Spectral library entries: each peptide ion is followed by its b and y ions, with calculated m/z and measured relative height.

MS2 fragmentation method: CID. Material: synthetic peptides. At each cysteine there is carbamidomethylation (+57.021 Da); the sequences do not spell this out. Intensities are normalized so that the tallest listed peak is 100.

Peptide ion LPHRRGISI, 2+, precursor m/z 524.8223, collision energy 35
```text
211.144 | 1 <b2>,
219.134 | 1 <y2>,
273.174 | 1 <y5++>,
330.706 | 3 <b5++>,
332.218 | 1 <y3>,
348.203 | 1 <b3>,
351.224 | 2 <y6++>,
359.217 | 1 <b6++>,
389.239 | 1 <y4>,
415.759 | 3 <b7++>,
419.754 | 7 <y7++>,
468.280 | 100 <y8++>,
504.304 | 1 <b4>,
545.341 | 1 <y5>,
660.405 | 1 <b5>,
701.442 | 1 <y6>,
717.427 | 1 <b6>,
830.511 | 1 <b7>,
838.501 | 1 <y7>,
917.543 | 1 <b8>,
935.553 | 1 <y8>
```

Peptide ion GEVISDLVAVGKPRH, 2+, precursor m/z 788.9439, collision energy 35
```text
286.140 | 9 <b3>,
312.178 | 2 <y2>,
399.224 | 5 <b4>,
409.231 | 44 <y3>,
432.264 | 1 <y8++>,
486.256 | 5 <b5>,
488.806 | 5 <y9++>,
537.326 | 24 <y4>,
546.320 | 3 <y10++>,
589.836 | 12 <y11++>,
594.347 | 100 <y5>,
601.283 | 9 <b6>,
633.359 | 2 <b13++>,
646.378 | 20 <y12++>,
693.415 | 45 <y6>,
695.912 | 33 <y13++>,
711.409 | 32 <b14++>,
714.367 | 14 <b7>,
760.433 | 11 <y14++>,
764.453 | 76 <y7>,
813.435 | 13 <b8>,
863.521 | 39 <y8>,
884.472 | 28 <b9>,
976.605 | 30 <y9>,
983.541 | 25 <b10>,
1040.562 | 8 <b11>,
1091.632 | 16 <y10>,
1168.657 | 2 <b12>,
1178.664 | 30 <y11>,
1265.710 | 1 <b13>,
1291.748 | 6 <y12>,
1390.817 | 1 <y13>,
1421.811 | 18 <b14>
```

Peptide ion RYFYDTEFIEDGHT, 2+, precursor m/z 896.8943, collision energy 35
```text
257.124 | 2 <y2>,
314.146 | 5 <y3>,
320.172 | 1 <b2>,
429.173 | 8 <y4>,
467.240 | 3 <b3>,
488.214 | 2 <b7++>,
558.215 | 10 <y5>,
561.748 | 2 <b8++>,
582.246 | 2 <y10++>,
618.290 | 1 <b9++>,
630.303 | 7 <b4>,
663.778 | 3 <y11++>,
671.299 | 11 <y6>,
737.312 | 3 <y12++>,
740.325 | 2 <b11++>,
745.330 | 51 <b5>,
768.836 | 5 <b12++>,
818.368 | 13 <y7>,
837.365 | 100 <b13++>,
846.378 | 33 <b6>,
947.411 | 3 <y8>,
975.421 | 24 <b7>,
1048.458 | 25 <y9>,
1122.489 | 25 <b8>,
1163.485 | 3 <y10>,
1235.573 | 44 <b9>,
1326.548 | 2 <y11>,
1364.616 | 24 <b10>,
1473.617 | 2 <y12>,
1479.643 | 36 <b11>,
1536.664 | 32 <b12>,
1636.680 | 3 <y13>,
1673.723 | 1 <b13>
```

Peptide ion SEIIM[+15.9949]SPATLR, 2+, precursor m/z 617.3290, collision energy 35
```text
175.119 | 1 <y1>,
217.082 | 20 <b2>,
279.174 | 1 <y5++>,
288.203 | 7 <y2>,
322.690 | 1 <y6++>,
330.166 | 44 <b3>,
389.251 | 10 <y3>,
396.208 | 4 <y7++>,
443.250 | 27 <b4>,
452.750 | 22 <y8++>,
460.288 | 4 <y4>,
509.292 | 74 <y9++>,
557.341 | 46 <y5>,
590.285 | 32 <b5>,
644.373 | 84 <y6>,
677.317 | 15 <b6>,
774.370 | 5 <b7>,
791.408 | 100 <y7>,
845.407 | 5 <b8>,
904.492 | 56 <y8>,
946.455 | 5 <b9>,
1017.576 | 12 <y9>,
1059.539 | 7 <b10>,
1146.619 | 1 <y10>
```

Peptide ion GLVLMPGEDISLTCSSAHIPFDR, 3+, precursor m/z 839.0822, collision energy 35
```text
270.181 | 20 <b3>,
324.179 | 1 <y5++>,
383.265 | 31 <b4>,
392.709 | 1 <y6++>,
437.214 | 1 <y3>,
514.306 | 100 <b5>,
515.259 | 29 <y9++>,
534.267 | 12 <y4>,
595.275 | 3 <y10++>,
611.359 | 4 <b6>,
645.798 | 5 <y11++>,
647.351 | 4 <y5>,
668.380 | 46 <b7>,
702.340 | 3 <y12++>,
745.856 | 7 <y13++>,
784.410 | 3 <y6>,
797.423 | 4 <b8>,
802.398 | 4 <y14++>,
855.447 | 2 <y7>,
859.912 | 9 <y15++>,
912.450 | 1 <b9>,
924.433 | 8 <y16++>,
934.948 | 1 <b18++>,
942.479 | 1 <y8>,
991.490 | 6 <b19++>,
1025.534 | 2 <b10>,
1029.511 | 4 <y9>,
1040.016 | 2 <b20++>,
1112.566 | 2 <b11>,
1113.550 | 2 <b21++>,
1171.064 | 12 <b22++>,
1189.542 | 2 <y10>,
1225.650 | 1 <b12>,
1229.609 | 1 <y22++>,
1290.590 | 1 <y11>,
1326.697 | 1 <b13>,
1403.674 | 1 <y12>,
1486.728 | 1 <b14>,
1490.706 | 1 <y13>,
1603.790 | 2 <y14>,
1731.829 | 1 <b17>
```

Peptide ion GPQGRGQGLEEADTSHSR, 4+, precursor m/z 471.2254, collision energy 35
```text
155.081 | 2 <b2>,
175.119 | 1 <y1>,
196.435 | 1 <y5+++>,
200.109 | 2 <y3++>,
234.777 | 1 <y6+++>,
243.625 | 1 <y4++>,
248.635 | 1 <b5++>,
262.151 | 2 <y2>,
277.146 | 1 <b6++>,
283.140 | 1 <b3>,
294.148 | 8 <y5++>,
301.470 | 1 <y8+++>,
340.162 | 1 <b4>,
341.175 | 1 <b7++>,
351.662 | 3 <y6++>,
369.686 | 1 <b8++>,
382.179 | 1 <y10+++>,
387.180 | 7 <y7++>,
399.210 | 14 <y3>,
401.186 | 1 <y11+++>,
426.228 | 3 <b9++>,
443.872 | 1 <y12+++>,
451.702 | 7 <y8++>,
462.880 | 20 <y13+++>,
486.242 | 3 <y4>,
490.749 | 2 <b10++>,
496.263 | 1 <b5>,
514.913 | 2 <y14+++>,
516.223 | 14 <y9++>,
533.921 | 100 <y15+++>,
540.917 | 1 <b16+++>,
553.284 | 1 <b6>,
555.270 | 2 <b11++>,
569.928 | 1 <b17+++>,
572.765 | 3 <y10++>,
576.607 | 85 <y16+++>,
587.290 | 3 <y5>,
590.789 | 1 <b12++>,
601.276 | 10 <y11++>,
608.958 | 1 <y17+++>,
648.302 | 8 <b13++>,
665.305 | 1 <y12++>,
681.343 | 2 <b7>,
693.816 | 2 <y13++>,
698.826 | 1 <b14++>,
702.317 | 3 <y6>,
738.364 | 1 <b8>,
742.342 | 1 <b15++>,
773.354 | 2 <y7>,
800.377 | 1 <y15++>,
851.448 | 1 <b9>,
902.396 | 1 <y8>,
980.491 | 1 <b10>,
1031.439 | 1 <y9>,
1201.544 | 1 <y11>
```